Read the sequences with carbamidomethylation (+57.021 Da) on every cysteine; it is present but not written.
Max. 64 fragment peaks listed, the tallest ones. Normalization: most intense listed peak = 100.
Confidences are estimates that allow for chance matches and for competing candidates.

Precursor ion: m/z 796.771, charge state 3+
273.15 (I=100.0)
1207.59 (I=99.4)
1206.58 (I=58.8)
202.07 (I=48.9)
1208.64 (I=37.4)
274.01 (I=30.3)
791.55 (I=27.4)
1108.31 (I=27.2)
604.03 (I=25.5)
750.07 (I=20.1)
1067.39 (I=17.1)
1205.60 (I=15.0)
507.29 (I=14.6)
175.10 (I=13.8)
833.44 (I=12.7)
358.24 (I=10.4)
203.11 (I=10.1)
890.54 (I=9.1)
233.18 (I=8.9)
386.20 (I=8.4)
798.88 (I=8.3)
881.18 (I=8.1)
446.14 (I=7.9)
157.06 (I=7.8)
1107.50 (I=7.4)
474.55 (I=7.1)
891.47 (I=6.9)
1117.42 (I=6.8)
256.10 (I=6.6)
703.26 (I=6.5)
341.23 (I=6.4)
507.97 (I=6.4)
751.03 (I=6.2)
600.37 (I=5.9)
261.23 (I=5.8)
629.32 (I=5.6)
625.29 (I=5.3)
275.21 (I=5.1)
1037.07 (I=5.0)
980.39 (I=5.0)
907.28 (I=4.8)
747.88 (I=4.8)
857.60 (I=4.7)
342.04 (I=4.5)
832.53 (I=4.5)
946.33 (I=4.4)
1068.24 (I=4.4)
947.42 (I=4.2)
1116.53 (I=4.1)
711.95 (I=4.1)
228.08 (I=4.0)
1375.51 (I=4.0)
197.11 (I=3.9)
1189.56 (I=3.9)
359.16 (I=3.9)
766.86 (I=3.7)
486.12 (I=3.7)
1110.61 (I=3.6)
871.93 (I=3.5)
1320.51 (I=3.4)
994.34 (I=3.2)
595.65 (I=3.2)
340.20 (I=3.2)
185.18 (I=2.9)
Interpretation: RVPVVSHDGLEADRVELILDR [99%]
Modifications: none
Molecular formula: C103H174N32O33
Theoretical neutral mass: 2387.2921 Da
Cleavages seen: 9 of 20
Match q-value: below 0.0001
From protein: Alanine--tRNA ligase (alaS, A0QWQ4)
Protein positions: 486-506
Observed mass: 2387.291 Da
Peak labels: 175.10 is y1, 202.07 is y3++, 629.32 is y5, 857.60 is y7, 507.29 is y8++, 600.37 is y10++, 750.07 is y13++, 1067.39 is y19++, 1116.53 is y20++, 256.10 is b2, 890.54 is b8, 1189.56 is b11, 1375.51 is b13, 157.06 is y1-H2O, 273.15 is y2-NH3, 386.20 is y3-NH3, 1110.61 is y9-H2O, 798.88 is y14-NH3++ or y14-H2O++

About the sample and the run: organism=Mycolicibacterium smegmatis. Conditions of this sample: material: whole cells; medium: Middlebrook 7H9; time: mid-exponential phase (OD600 0.8); genotype: nagA deletion mutant. The proteins underwent trypsin digestion. Note that the instrument was Orbitrap Fusion. Low-resolution MS/MS; allow 0.5 m/z on fragment masses.